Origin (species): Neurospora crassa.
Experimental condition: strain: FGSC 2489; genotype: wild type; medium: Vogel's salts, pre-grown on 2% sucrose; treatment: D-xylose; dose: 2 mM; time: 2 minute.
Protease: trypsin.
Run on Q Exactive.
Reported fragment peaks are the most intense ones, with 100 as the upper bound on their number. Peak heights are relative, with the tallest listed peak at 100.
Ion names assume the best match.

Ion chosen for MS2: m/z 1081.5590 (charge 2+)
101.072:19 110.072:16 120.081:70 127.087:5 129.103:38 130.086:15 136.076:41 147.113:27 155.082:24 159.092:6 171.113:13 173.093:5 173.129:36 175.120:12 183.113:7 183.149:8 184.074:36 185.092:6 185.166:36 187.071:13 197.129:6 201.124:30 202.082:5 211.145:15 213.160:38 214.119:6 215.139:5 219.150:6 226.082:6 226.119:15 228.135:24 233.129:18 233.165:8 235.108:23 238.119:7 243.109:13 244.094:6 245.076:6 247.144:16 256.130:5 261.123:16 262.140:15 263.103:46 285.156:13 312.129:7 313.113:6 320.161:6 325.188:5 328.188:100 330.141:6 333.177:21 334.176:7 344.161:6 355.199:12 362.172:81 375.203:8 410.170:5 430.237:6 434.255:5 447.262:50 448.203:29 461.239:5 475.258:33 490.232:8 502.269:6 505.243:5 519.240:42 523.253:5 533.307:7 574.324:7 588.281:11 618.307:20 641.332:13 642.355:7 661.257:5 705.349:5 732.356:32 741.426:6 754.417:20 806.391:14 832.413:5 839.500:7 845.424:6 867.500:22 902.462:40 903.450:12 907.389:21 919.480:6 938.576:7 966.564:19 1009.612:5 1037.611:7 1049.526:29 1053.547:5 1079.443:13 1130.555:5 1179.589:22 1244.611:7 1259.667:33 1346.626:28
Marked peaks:
ion	m/z
immonium Q	101.072
immonium F	120.081
y(1)-18	129.103
y(1)-17	130.086
y(1)	147.113
a(2)	185.166
b(2)	213.160
y(2)	262.140
GLN internal	285.156
QNS-18 internal	312.129
b(3)	328.188
QNS internal	330.141
y(3)	333.177
VDF internal	362.172
FVQ internal	375.203
a(4)	447.262
y(4)	448.203
VDFV internal	461.239
b(4)	475.258
DFVQ internal	490.232
y(5)	519.240
b(5)	574.324
y(6)	618.307
y(7)	732.356
y(8)	845.424
y(9)	902.462
b(8)	903.450
y(10)	1049.526
y(12)	1259.667
Proposed peptide: LVDFVQNSPLFGLNVADADK [99%]
Modified residues: none | Molecular formula: C98H152N24O31 | Theoretical neutral mass: 2161.1055 Da | Error: -1.0 ppm | Share of listed intensity explained: 50% | Cleavages seen: 15 of 19 | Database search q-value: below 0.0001